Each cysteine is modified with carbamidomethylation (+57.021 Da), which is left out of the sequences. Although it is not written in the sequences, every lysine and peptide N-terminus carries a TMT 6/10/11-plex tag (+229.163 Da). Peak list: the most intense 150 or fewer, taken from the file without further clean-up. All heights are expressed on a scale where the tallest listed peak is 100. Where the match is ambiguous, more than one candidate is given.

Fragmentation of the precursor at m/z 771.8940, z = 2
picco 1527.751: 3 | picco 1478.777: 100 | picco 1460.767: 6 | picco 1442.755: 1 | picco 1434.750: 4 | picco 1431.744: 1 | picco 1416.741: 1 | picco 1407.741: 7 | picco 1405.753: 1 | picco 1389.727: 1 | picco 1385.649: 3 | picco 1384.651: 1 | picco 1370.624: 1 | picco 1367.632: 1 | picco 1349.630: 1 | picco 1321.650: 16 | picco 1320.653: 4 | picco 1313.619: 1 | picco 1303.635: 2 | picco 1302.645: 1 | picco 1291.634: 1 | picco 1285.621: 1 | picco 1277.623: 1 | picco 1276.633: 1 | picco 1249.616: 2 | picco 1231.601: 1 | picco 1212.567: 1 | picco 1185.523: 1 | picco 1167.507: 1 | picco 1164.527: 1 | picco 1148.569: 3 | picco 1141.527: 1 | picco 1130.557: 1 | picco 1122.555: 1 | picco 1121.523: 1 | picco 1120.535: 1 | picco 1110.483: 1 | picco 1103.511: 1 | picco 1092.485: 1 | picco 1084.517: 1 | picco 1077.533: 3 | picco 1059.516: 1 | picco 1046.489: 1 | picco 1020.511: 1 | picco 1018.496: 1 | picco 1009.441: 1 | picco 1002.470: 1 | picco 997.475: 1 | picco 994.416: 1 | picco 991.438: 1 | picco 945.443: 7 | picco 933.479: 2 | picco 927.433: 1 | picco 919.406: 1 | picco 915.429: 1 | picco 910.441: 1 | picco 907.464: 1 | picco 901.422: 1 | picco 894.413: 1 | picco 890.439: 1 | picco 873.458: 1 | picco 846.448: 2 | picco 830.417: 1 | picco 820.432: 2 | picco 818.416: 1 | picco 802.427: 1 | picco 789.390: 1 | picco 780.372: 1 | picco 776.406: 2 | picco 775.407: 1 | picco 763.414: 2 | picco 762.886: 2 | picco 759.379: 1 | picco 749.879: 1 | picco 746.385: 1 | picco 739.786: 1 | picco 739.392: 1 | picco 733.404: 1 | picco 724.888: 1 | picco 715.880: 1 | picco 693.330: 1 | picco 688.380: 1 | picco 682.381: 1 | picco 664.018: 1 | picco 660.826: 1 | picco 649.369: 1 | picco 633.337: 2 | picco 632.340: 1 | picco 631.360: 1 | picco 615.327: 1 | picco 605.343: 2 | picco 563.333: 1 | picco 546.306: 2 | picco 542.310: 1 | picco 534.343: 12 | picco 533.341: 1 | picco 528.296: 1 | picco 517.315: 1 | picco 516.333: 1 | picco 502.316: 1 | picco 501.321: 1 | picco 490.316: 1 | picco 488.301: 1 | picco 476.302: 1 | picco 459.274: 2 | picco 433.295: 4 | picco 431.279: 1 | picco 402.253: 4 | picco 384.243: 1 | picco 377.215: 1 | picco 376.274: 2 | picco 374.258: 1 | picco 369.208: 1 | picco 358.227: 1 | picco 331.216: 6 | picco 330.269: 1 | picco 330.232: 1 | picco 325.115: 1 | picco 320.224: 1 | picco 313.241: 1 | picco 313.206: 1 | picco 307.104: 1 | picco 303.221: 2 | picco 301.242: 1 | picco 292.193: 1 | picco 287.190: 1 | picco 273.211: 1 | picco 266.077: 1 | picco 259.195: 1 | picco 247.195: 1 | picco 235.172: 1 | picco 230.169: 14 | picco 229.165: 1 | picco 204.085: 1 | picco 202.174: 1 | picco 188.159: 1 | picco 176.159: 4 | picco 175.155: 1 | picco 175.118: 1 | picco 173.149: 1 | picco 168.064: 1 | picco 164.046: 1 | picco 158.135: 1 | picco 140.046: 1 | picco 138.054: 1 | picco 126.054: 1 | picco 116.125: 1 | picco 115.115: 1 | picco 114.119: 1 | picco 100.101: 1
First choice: TAGSSM[Oxidation]NDTGK
Confidence in the match: 99%
Modified residues: oxidation on M6 | Formula: C56[13C]8H109N15[15N]2O24S | Mass error: -1.7 ppm | Intensity explained: 32% | Bonds covered: 10 of 10 | Protein's organism: Nematostella vectensis | Measured neutral mass: 1541.773 Da | Order not fixed by the main ion series: none
Assigned peaks: 376.274 = y1, 433.295 = y2, 534.343 = y3, 649.369 = y4, 763.414 = y5, 910.441 = y6, 997.475 = y7, 1084.517 = y8, 1141.527 = y9, 1212.567 = y10, 331.216 = b1, 402.253 = b2, 459.274 = b3, 546.306 = b4, 633.337 = b5, 780.372 = b6, 894.413 = b7, 1009.441 = b8, 1110.483 = b9, 1167.507 = b10, 516.333 = y3-H2O, 517.315 = y3-NH3, 631.360 = y4-H2O, 632.340 = y4-NH3, 746.385 = y5-NH3, 846.448 = y6-CH4SO, 933.479 = y7-CH4SO, 1020.511 = y8-CH4SO, 1077.533 = y9-CH4SO, 1148.569 = y10-CH4SO, 384.243 = b2-H2O, 528.296 = b4-H2O, 615.327 = b5-H2O, 830.417 = b7-CH4SO, 945.443 = b8-CH4SO, 991.438 = b8-H2O, 1046.489 = b9-CH4SO, 1092.485 = b9-H2O, 1103.511 = b10-CH4SO, 303.221 = a1, 374.258 = a2, 431.279 = a3, 605.343 = a5, 762.886 = precursor-H2O 2+, 230.169 = intact tag

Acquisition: In terms of species, the sample is from Nematostella vectensis. Sample conditions: material: decellularized mesoglea (extracellular matrix). Enzyme used for proteolysis: trypsin. Instrument for these spectra: Q Exactive.